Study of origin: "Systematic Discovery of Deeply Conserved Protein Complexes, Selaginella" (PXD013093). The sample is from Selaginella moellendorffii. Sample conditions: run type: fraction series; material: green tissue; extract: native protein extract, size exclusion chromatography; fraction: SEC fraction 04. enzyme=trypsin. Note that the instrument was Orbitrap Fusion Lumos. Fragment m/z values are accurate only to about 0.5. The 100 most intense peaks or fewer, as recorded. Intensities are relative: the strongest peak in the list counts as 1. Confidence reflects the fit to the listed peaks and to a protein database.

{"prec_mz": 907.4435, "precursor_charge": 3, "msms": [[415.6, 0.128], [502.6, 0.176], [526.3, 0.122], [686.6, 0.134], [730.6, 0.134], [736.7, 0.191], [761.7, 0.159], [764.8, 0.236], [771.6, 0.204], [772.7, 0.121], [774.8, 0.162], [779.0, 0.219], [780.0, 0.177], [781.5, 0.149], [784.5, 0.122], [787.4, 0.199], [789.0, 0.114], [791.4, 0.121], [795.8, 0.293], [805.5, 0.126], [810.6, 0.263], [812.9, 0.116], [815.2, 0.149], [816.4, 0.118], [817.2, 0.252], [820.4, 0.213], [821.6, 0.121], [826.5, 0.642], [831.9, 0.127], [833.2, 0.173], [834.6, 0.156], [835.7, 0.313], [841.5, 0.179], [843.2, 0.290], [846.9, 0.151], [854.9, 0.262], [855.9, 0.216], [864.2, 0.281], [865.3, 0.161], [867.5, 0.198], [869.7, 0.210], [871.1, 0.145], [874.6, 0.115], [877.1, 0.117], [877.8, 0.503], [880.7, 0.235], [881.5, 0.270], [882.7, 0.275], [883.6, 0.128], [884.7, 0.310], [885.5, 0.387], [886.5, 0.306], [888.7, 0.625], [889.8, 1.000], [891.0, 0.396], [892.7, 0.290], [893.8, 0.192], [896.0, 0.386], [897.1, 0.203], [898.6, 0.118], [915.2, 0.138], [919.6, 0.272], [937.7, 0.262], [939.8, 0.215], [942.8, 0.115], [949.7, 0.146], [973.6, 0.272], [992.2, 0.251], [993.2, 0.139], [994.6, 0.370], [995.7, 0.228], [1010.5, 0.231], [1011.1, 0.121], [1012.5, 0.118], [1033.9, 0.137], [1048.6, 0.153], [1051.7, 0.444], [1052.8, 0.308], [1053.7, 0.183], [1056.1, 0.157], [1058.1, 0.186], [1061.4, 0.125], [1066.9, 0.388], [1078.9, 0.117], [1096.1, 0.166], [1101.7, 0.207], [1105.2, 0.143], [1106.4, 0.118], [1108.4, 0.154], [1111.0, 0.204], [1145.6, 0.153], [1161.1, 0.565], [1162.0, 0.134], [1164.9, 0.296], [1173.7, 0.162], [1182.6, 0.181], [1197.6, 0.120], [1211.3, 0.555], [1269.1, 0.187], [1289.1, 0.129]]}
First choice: N[+0.9840]EHDSFAVTVLQTLLGGGGSFSSGGPGK
Match confidence: low
Close rivals: none
Precursor neutral mass: 2719.309 Da
Ions assigned: y5 = 415.6 | y8 = 736.7 | b14^2 = 779.0 | y18^2 = 810.6 | y26^3 or b15-18^2 = 826.5 | b15^2 = 835.7 | b16^2 = 864.2 | y10 = 880.7 | b17^2 = 892.7 | y11 = 937.7 | b19^2 = 949.7 | y12 = 994.6 | y13 = 1051.7 | y13 iso1 = 1052.8 | b21^2 = 1066.9 | b10 = 1101.7 | y14 = 1164.9